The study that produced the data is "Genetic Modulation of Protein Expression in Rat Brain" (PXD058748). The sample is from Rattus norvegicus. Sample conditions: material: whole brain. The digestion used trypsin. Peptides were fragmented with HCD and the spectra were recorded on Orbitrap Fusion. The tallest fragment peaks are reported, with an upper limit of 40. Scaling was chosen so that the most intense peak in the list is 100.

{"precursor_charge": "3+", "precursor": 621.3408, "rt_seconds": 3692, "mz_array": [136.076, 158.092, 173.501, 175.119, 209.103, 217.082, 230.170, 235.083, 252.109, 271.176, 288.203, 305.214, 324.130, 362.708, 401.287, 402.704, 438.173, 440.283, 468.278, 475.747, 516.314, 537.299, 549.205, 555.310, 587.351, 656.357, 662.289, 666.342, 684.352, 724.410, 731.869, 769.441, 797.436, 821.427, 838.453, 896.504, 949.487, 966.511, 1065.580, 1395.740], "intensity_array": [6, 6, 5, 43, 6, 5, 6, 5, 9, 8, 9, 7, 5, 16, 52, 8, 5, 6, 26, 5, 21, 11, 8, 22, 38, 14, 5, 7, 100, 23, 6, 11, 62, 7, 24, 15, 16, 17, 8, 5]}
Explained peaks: 175.119: y1+ +R | 288.203: y2+ +L | 401.287: y3+ +L | 516.314: y4+ +D | 587.351: y5+ +A | 724.410: y6+ +H | 362.708: y6++ | 838.453: y7+ +N | 966.511: y8+ +Q | 1065.580: y9+ +V | 468.278: b1+ +(tmtpro)-Y | 555.310: b2+ +S | 684.352: b3+ +E | 797.436: b4+ +L | 896.504: b5+ +V | 158.092: y1-NH3+ | 271.176: y2-NH3+ | 821.427: y7-NH3+ | 949.487: y8-NH3+ | 537.299: b2-H2O+ | 666.342: b3-H2O+ | 440.283: a1+ | 656.357: a3+ | 769.441: a4+ | 209.103: internal HA | 217.082: internal SE | 252.109: internal NH | 324.130: internal HAD | 438.173: internal NHAD | 136.076: Y immonium | 305.214: cleaved tag
Best match: (tmtpro)-YSELVQNHADLLR (confidence 99%)
PTMs: a TMTpro tag on the N-terminus
Elemental formula: C76[13C]7H133N21[15N]2O25
Monoisotopic mass: 1861.0019 Da
Error: -0.7 ppm
Matched intensity: 92%
Cleavages seen: 12 of 12
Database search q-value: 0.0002
Observed mass: 1861.001 Da